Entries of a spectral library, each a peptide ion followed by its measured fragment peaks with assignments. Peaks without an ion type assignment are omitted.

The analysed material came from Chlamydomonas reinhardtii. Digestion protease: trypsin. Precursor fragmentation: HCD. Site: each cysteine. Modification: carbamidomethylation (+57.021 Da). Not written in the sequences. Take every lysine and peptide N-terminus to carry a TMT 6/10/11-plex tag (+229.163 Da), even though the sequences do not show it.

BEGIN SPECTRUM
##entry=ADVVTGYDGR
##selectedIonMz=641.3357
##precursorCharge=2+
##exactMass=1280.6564
# m/e	Int.	assignment
112.087	558	R-NH3 immonium
136.075	1418	Y immonium
158.092	1196	y1-NH3+
175.118	1234	y1+
215.113	917	y2-NH3+
230.169	2245	tag ion
232.139	10000	y2+
273.211	611	a1+
301.206	982	b1+
330.139	553	y3-NH3+
416.232	5059	b2+
437.165	363	internal TGYD
487.306	570	a3+
515.300	3201	b3+
567.250	434	y5+
586.374	448	a4+
614.369	2456	b4+
632.327	360	prec-H2O++
668.297	643	y6+
697.406	351	b5-H2O+
715.415	818	b5+
754.426	358	b6-H2O+
767.365	741	y7+
772.437	1448	b6+
866.433	2433	y8+
907.503	411	a7+
935.501	352	b7+
981.460	753	y9+
1050.526	1971	b8+
END SPECTRUM
Assignment confidence: 0.99

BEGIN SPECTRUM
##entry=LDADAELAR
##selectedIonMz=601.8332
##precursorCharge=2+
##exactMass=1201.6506
# m/e	Int.	assignment
112.087	939	R-NH3 immonium
158.092	2592	y1-NH3+
175.118	10000	y1+
201.086	908	internal AE
229.129	1395	y2-NH3+
230.169	6911	tag ion
246.155	1736	y2+
315.258	1319	a1+
343.253	1320	b1+
359.239	2754	y3+
458.280	5629	b2+
559.318	7852	y5+
644.343	6607	b4+
715.378	3260	b5+
745.381	4267	y7+
816.428	1429	a6+
844.422	7785	b6+
860.409	2065	y8+
957.503	1709	b7+
END SPECTRUM
Assignment confidence: 0.99

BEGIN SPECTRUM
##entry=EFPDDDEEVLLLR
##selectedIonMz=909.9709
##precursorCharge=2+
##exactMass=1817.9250
# m/e	Int.	assignment
120.080	1006	F immonium
158.092	1121	y1-NH3+
175.118	7370	y1+
230.169	5679	tag ion
271.175	1074	y2-NH3+
288.201	1097	y2+
331.216	4171	a1+
359.211	10000	b1+
401.285	698	y3+
443.137	921	internal PDDD
478.284	2973	a2+
506.279	5696	b2+
514.368	932	y4+
572.179	860	internal PDDDE
613.436	2568	y5+
701.223	923	internal PDDDEE
718.356	2237	b4+
742.478	1993	y6+
833.382	2696	b5+
871.520	4986	y7+
900.958	697	prec-H2O++
948.410	3110	b6+
986.547	4283	y8+
1077.452	2134	b7+
1101.573	4343	y9+
1206.494	4553	b8+
1216.599	1009	y10+
1305.558	2163	b9+
1313.650	6219	y11+
1418.645	1364	b10+
1460.719	2867	y12+
END SPECTRUM
Assignment confidence: 0.99

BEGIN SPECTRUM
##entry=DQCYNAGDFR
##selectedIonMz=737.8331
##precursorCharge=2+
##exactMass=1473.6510
# m/e	Int.	assignment
112.087	228	R-NH3 immonium
120.081	1479	F immonium
136.075	891	Y immonium
158.092	1163	y1-NH3+
175.118	2412	y1+
230.169	2661	tag ion
305.159	1068	y2-NH3+
322.186	10000	y2+
345.195	4072	b1+
473.254	867	b2+
477.207	208	y4-NH3+
605.289	774	a3+
633.284	939	b3+
768.351	395	a4+
796.347	1028	b4+
910.389	847	b5+
981.430	378	b6+
1112.454	269	y9-H2O+
1113.437	350	y9-NH3+
1130.466	1943	y9+
1153.475	1935	b8+
END SPECTRUM
Assignment confidence: 0.99